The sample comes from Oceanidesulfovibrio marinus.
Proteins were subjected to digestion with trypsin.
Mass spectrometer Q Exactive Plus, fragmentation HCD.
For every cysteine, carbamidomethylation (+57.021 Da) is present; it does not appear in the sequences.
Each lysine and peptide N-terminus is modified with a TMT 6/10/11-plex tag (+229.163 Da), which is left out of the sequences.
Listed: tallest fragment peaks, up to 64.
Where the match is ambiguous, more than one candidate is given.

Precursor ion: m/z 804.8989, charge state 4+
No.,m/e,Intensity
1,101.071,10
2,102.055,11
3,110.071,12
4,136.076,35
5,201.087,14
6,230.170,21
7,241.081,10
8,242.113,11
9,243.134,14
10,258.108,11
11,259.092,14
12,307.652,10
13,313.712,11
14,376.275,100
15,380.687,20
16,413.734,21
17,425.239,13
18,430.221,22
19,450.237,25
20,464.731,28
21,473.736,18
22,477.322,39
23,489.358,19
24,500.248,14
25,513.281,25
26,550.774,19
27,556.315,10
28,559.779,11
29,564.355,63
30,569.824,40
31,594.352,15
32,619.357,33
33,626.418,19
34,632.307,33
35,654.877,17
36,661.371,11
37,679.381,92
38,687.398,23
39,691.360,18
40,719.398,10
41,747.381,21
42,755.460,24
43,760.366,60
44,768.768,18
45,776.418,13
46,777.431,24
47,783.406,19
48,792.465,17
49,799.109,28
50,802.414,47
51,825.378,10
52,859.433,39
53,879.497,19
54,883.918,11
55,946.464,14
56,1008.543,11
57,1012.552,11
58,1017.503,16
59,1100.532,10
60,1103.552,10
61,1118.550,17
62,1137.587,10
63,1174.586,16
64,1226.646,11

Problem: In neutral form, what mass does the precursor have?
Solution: 3215.566 Da = 4 × (m/z − 1.00728).

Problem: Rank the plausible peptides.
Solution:
* DASEQVSATYEEQVAELEESLN(+0.98)STK (0.99)

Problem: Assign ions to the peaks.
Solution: 101.071 imm Q | 102.055 imm E | 136.076 imm Y | 201.087 int AE | 230.170 intact tag | 241.081 int EE-H2O | 243.134 int EL | 258.108 int EQ | 259.092 int EE | 376.275 y1 | 477.322 y2 | 564.355 y3 | 632.307 b4 | 661.371 y4-H2O | 679.381 y4 | 760.366 b5 | 792.465 y5 | 859.433 b6 | 879.497 y6 | 946.464 b7 | 1008.543 y7 | 1017.503 b8 | 1100.532 y17^2 | 1118.550 b9 | 1137.587 y8

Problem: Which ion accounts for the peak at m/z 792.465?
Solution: The annotation at m/z 792.465 is y5, which stands for the last 5 residues (LNSTK), charge 1+.

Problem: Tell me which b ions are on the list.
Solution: b4, b5, b6, b7, b8 and b9.

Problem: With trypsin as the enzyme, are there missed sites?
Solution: None were missed.